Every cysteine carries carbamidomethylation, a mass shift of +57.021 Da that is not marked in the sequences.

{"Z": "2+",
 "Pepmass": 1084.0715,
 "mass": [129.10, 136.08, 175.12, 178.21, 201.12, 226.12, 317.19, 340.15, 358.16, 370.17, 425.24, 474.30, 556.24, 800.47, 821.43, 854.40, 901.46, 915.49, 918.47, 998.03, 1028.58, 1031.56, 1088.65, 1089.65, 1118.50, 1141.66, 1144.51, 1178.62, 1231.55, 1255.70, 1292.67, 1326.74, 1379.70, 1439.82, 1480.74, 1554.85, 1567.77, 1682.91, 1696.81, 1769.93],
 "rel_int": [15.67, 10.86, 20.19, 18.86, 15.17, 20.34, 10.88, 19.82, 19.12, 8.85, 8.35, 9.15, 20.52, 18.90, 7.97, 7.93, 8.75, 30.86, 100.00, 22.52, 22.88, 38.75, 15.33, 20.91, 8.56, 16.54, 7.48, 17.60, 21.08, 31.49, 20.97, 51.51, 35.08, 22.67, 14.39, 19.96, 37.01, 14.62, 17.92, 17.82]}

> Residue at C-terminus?
Arginine, written R.

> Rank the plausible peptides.
ATPGASGADLANLIN(deam)EGALIAAR
Conf.: firm, 99%

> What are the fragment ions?
y1 at 175.12; internal PGA at 226.12; y3 at 317.19; internal IN(deam)E-H2O at 340.15; internal IN(deam)E at 358.16; internal PGASG at 370.17; y8 at 800.47; y9 at 915.49; y21++ at 998.03; y10 at 1028.58; y11 at 1141.66; y12 at 1255.70; y13 at 1326.74; y14 at 1439.82; y15 at 1554.85; y17 at 1682.91; y18 at 1769.93

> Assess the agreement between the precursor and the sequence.
The calculated m/z is 1084.0713, so the error is +0.2 ppm.